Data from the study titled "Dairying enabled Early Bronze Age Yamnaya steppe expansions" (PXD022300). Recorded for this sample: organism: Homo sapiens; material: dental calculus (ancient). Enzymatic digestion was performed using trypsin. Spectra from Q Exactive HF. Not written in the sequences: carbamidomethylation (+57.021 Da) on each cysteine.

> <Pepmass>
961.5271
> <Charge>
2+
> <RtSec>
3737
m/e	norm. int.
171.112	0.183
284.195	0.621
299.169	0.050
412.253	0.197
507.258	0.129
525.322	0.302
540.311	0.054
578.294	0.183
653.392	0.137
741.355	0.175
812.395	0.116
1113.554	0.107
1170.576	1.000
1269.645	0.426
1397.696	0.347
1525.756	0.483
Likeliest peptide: VAIIGAGAVGSTLAYACVTK
Conf.: 0.99
Formula: C85H144N22O26S
Monoisotopic mass: 1921.0343 Da
Backbone bonds with an ion: 11 of 19
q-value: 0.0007
Neutral mass: 1921.040 Da
Order not shown by the fragments: V1-A2, G5-A6, G7-A8, S11-L13, C17-K20
Peak identities:
b2+	171.112
b3+	284.195
int IGAG	299.169
y4+	507.258
y5+	578.294
b8+	653.392
y6+	741.355
y7+	812.395
y10+	1113.554
y11+	1170.576
y12+	1269.645
y14+	1397.696
y16+	1525.756